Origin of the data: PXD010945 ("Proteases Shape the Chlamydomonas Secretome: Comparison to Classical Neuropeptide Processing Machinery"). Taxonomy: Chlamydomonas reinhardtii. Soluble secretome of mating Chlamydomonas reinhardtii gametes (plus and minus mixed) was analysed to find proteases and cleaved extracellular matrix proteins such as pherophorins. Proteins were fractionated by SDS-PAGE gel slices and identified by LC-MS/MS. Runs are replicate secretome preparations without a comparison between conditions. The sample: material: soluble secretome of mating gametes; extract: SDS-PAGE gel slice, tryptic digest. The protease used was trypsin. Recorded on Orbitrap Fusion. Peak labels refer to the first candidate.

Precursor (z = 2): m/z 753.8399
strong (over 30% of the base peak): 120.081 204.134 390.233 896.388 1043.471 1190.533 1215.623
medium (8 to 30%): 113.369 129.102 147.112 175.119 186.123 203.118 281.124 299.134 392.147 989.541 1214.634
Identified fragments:
- 120.081: Imm-F
- 129.102: y1-H2O
- 147.112: y1
- 186.123: y2-H2O
- 204.134: y2
- 299.134: b4-H2O
- 390.233: y4
- 392.147: internal-DEF
- 896.388: y8
- 1043.471: y9
- 1190.533: y10
Top hit: AGSTFFDDEFSVGK
Posterior probability: 0.90
Molecular formula: C68H95N15O24 | Mass error: -1.5 ppm | Intensity explained: 73% | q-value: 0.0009 | Protein match: Pherophorin domain-containing protein (CHLRE_07g330750v5, A0A2K3DJV6) | Protein positions: 131-144 | Neutral mass: 1505.665 Da